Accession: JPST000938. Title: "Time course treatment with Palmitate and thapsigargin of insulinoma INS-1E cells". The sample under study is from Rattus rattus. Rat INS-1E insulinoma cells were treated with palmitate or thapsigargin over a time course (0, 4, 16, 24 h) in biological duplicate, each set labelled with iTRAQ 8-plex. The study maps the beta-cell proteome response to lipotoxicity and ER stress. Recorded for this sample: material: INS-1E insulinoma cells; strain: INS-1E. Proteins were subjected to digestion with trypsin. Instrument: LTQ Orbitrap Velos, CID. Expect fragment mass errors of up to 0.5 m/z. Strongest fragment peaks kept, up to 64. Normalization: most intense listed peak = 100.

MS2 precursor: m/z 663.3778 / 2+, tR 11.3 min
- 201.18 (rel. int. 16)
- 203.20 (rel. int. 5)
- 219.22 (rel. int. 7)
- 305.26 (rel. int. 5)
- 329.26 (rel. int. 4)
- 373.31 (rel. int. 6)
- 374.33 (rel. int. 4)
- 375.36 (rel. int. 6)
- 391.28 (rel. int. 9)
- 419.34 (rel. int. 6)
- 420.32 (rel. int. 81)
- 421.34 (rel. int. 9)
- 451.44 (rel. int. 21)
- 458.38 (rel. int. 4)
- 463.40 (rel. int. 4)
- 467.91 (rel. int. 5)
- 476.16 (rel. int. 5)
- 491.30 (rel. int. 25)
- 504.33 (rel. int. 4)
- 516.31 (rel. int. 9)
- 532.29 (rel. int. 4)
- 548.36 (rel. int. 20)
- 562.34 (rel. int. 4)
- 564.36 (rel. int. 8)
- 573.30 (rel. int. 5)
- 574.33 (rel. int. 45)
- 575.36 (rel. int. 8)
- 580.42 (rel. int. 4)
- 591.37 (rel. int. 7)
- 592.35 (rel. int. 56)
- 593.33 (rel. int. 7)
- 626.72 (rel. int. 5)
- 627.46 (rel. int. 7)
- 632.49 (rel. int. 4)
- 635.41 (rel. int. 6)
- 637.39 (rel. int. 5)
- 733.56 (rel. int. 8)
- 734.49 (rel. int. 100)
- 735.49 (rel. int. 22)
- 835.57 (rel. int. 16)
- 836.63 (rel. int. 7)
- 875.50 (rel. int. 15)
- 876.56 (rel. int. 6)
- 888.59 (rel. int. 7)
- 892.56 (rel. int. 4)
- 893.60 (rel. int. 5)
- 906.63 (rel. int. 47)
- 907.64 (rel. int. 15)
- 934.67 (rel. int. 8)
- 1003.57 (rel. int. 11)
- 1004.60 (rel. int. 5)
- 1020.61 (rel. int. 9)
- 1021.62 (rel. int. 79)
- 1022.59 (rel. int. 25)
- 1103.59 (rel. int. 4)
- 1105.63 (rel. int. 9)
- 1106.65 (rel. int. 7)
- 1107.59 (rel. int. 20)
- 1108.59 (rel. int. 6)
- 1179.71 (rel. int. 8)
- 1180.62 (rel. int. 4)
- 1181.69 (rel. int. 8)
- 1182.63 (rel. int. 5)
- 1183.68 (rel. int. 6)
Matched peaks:
b1 420.32
b1 iso1 421.34
y1 451.44
a2 463.40
b2 491.30
y2-H2O 562.34
a3 564.36
b3-H2O 574.33
y2 580.42
b3 592.35
b3 iso1 593.33
y3 637.39
y4 734.49
y4 iso1 735.49
y5 835.57
y5 iso1 836.63
b6 875.50
b6 iso1 876.56
y6-H2O 888.59
y6 906.63
y6 iso1 907.64
Peptide call: [iTRAQ8plex]-DATPGEK[iTRAQ8plex]
Probability: 99%
Chemical formula: C43[13C]14H96N14[15N]2O19
Theoretical neutral mass: 1324.7448 Da
Mass error: -2.8 ppm
Cleavages seen: 6 of 6
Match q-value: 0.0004
Protein: DNA excision repair protein ERCC-6-like (Ercc6l, D4A0G9)
Position in protein: 301-307
Precursor neutral mass: 1324.741 Da
Order not shown by the fragments: none